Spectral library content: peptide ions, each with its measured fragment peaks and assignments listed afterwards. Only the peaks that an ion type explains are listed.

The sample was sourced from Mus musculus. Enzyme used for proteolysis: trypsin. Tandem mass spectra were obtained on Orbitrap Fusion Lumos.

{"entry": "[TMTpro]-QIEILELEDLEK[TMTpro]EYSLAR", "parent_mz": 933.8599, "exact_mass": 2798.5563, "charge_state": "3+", "mz_values": [136.075, 175.118, 215.138, 243.133, 305.214, 405.278, 433.272, 446.271, 546.356, 609.334, 647.404, 675.398, 738.377, 788.482, 901.565, 1030.607, 1170.677, 1412.801, 1656.871, 1898.997], "intensity_values": [28, 53, 14, 24, 62, 20, 84, 15, 28, 38, 17, 100, 16, 58, 26, 25, 16, 29, 17, 16], "ion": ["immonium Y", "y1", "internal IE-CO", "internal IE", "cleaved tag", "a1", "b1", "y4", "b2", "y5", "a3", "b3", "y6", "b4", "b5", "b6", "y7", "y9", "y11", "y13"]}
Reliability: 0.99

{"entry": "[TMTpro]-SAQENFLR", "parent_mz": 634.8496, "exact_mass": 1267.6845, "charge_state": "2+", "mz_values": [158.092, 175.118, 305.213, 392.245, 463.282, 504.244, 563.345, 591.340, 661.328, 678.354, 806.411, 877.450], "intensity_values": [23, 90, 19, 28, 35, 13, 16, 100, 65, 77, 18, 27], "ion": ["y1-NH3", "y1", "cleaved tag", "b1", "b2", "internal ENFL", "a3", "b3", "y5-NH3", "y5", "y6", "y7"]}
Reliability: 0.95

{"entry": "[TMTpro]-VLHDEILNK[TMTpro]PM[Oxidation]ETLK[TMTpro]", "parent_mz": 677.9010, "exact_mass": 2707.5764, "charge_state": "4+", "mz_values": [110.071, 245.095, 253.093, 366.177, 376.287, 404.282, 451.319, 517.366, 564.403, 654.425, 665.450, 769.451, 794.494, 870.499, 898.494, 974.582, 983.582, 1011.578], "intensity_values": [66, 11, 16, 9, 18, 58, 58, 88, 14, 31, 16, 100, 7, 22, 73, 16, 6, 9], "ion": ["immonium H", "internal PM[Oxidation]", "internal HD", "internal LHD", "a1", "b1", "y1", "b2", "y2", "b3", "y3", "b4", "y4", "a5", "b5", "y6-CH4SO", "a6", "b6"]}
Reliability: 0.99